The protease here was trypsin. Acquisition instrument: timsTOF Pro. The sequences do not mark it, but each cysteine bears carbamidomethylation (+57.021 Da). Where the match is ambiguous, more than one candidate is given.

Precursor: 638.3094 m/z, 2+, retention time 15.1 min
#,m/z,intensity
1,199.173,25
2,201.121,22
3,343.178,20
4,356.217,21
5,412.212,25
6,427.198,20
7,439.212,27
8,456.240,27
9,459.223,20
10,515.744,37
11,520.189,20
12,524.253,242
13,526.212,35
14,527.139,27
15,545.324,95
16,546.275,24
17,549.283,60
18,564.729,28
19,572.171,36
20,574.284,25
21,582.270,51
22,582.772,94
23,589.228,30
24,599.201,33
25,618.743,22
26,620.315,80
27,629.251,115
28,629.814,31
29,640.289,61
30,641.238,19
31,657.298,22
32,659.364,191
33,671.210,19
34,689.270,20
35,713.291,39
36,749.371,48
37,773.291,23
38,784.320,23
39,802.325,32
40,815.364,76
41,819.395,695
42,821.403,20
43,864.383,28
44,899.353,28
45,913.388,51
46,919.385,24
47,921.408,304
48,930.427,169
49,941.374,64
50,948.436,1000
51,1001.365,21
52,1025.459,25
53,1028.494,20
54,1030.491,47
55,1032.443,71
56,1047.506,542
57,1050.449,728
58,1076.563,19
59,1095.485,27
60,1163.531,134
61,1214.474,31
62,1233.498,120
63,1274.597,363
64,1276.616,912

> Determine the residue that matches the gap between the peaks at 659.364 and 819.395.
The match is cysteine (C) with carbamidomethylation: gap 160.031, residue mass 160.031.

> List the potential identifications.
EVVECNGEIVK (confidence 99%)

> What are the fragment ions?
a2 (201.12); b4-H2O (439.21); y9-NH3(2+) (515.74); y9(2+) (524.25); y5 (545.32); y6 (659.36); b6-H2O (713.29); y7 (819.40); b8-H2O (899.35); y8-H2O (930.43); y8 (948.44); y9 (1047.51)

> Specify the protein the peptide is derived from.
Conserved oligomeric Golgi complex subunit 6 (PDIGIT_LOCUS8008, A0A9W4UGJ7), residues 81 to 91.

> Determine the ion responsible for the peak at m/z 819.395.
Ion y7 is the peak at m/z 819.395: the last 7 residues (CNGEIVK), charge 1+.